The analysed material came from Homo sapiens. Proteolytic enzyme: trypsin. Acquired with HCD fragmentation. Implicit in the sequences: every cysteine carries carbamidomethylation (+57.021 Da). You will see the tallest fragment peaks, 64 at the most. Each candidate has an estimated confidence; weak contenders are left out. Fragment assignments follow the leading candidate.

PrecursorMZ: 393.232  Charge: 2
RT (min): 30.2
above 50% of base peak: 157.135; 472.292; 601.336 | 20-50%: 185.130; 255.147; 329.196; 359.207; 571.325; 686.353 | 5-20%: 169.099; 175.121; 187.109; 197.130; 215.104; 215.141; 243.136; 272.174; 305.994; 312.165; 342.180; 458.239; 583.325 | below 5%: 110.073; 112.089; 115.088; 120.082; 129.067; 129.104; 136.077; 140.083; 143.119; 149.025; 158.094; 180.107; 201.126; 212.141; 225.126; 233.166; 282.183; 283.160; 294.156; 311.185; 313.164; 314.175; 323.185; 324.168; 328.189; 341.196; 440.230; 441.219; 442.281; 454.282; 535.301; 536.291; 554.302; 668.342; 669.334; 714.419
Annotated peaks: {"Imm-R-NH3": 112.089, "a2": 157.135, "y1-NH3": 158.094, "y1": 175.121, "b2": 185.130, "int. IS": 201.126, "int. LE-CO": 215.141, "int. LE-H2O": 225.126, "int. LE": 243.136, "y2-NH3": 255.147, "y2": 272.174, "b3": 314.175, "y3-H2O": 341.196, "y3-NH3": 342.180, "y3": 359.207, "y4-H2O": 454.282, "y4": 472.292, "y5-H2O": 583.325, "y5": 601.336, "y6": 714.419}
Matches:
#1 ALEISPR, probability 99%
Backbone bonds with an ion: 6 of 6; Species: Homo sapiens; Measured neutral mass: 784.449 Da